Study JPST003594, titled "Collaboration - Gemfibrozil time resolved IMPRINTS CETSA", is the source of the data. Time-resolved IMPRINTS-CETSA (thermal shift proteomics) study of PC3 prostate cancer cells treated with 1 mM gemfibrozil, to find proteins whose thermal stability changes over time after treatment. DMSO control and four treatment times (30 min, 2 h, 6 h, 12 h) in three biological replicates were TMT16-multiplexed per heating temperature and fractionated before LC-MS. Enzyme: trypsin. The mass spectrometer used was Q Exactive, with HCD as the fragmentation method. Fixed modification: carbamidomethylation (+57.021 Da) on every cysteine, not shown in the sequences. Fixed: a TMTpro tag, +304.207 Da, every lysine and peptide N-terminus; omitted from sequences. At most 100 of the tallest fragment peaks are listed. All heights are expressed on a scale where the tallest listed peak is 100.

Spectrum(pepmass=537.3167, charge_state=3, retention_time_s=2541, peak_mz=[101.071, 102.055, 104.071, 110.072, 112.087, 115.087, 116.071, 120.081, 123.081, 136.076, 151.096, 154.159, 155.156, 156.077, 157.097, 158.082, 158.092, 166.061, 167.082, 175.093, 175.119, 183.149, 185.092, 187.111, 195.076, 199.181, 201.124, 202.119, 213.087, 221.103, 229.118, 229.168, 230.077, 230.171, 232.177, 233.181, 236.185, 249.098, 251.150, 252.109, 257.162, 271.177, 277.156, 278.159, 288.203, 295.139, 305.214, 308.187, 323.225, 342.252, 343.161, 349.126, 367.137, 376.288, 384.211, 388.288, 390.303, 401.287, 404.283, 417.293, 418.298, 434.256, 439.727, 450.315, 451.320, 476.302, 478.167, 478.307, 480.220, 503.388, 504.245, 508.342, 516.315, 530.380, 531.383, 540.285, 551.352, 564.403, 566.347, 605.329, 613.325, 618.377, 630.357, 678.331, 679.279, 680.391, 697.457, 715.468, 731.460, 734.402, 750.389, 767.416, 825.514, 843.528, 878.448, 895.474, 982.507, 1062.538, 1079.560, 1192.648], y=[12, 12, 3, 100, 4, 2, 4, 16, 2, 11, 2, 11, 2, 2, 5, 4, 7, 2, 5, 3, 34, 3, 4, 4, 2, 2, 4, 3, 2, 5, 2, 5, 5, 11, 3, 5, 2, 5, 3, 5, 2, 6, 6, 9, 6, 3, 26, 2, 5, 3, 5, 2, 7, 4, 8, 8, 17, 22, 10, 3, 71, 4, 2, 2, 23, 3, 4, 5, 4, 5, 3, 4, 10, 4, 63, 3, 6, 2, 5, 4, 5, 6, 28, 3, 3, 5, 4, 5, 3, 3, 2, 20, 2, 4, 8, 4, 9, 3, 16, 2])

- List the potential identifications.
  LLPSQHNDIIR
Probability correct: 99%

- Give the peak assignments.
  101.071 imm Q
110.072 imm H
112.087 imm R-NH3
157.097 int PS-CO
158.092 y(1)-NH3
167.082 int PS-H2O
175.119 y(1)
185.092 int PS
201.124 int DI-CO
229.118 int DI
230.077 int ND
252.109 int HN
271.177 y(2)-NH3
288.203 y(2)
305.214 whole tag
343.161 int NDI
367.137 int HND
384.211 y(6)++
390.303 a(1)
401.287 y(3)
418.298 b(1)
439.727 y(7)-NH3++
480.220 int HNDI
503.388 a(2)
516.315 y(4)
531.383 b(2)
540.285 y(9)++
605.329 b(8)++
613.325 y(5)-NH3
630.357 y(5)
679.279 int PSQHND
697.457 b(4)-H2O
715.468 b(4)
750.389 y(6)-NH3
767.416 y(6)
825.514 b(5)-H2O
843.528 b(5)
878.448 y(7)-NH3
895.474 y(7)
982.507 y(8)
1062.538 y(9)-NH3
1079.560 y(9)
1192.648 y(10)

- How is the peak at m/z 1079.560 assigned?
  Assignment for m/z 1079.560: y(9), i.e. the last 9 residues (PSQHNDIIR), charge 1+.

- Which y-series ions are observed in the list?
  y1, y2, y3, y4, y5, y6, y7, y8, y9 and y10.

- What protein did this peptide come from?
  Neutral alpha-glucosidase AB (GANAB, Q14697), residues 688 to 698.